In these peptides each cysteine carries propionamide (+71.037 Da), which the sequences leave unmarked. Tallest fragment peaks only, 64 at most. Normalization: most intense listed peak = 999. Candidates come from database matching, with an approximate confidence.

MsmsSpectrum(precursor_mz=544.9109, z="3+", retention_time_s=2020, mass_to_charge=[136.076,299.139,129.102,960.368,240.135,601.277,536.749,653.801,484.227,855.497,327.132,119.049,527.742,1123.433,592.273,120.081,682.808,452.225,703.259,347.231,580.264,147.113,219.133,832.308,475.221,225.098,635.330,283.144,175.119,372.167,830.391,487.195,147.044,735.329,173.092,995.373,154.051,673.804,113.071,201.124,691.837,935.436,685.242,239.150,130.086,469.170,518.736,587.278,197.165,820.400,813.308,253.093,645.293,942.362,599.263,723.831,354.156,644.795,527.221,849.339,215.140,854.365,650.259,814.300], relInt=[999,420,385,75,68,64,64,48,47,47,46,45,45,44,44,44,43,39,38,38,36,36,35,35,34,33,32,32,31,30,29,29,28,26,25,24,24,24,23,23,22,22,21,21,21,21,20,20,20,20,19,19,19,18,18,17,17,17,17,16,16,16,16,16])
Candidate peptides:
* YYFSHDTDEQKLS (99%)
Mass error: +0.3 ppm | Matched intensity: 56% | Protein match: Ubiquitin-like modifier-activating enzyme 6 (UBA6, A4FV03) | Order taken from the database: T7-Q10, L12-S13
Fragment ions: 120.081 is imm(F) | 136.076 is imm(Y) | 201.124 is y2-H2O | 219.133 is y2 | 225.098 is int. SH | 253.093 is int. HD | 299.139 is a2 | 327.132 is b2 | 347.231 is y3 | 354.156 is int. FSH-H2O | 372.167 is int. FSH | 469.170 is int. HDTD | 487.195 is int. FSHD | 527.742 is y9-H2O^2 | 536.749 is y9^2 | 580.264 is y10^2 | 644.795 is y11-H2O^2 | 645.293 is y11-NH3^2 | 653.801 is y11^2 | 735.329 is y12^2 | 813.308 is b6 | 820.400 is y7 | 935.436 is y8

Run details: Organism(s): Bos taurus. Sample details: strain: German Holstein; material: kidney cortex and medulla; medium: total mixed ration, 15% crude protein. Protease: trypsin. Measurements were performed with Q Exactive HF as the instrument.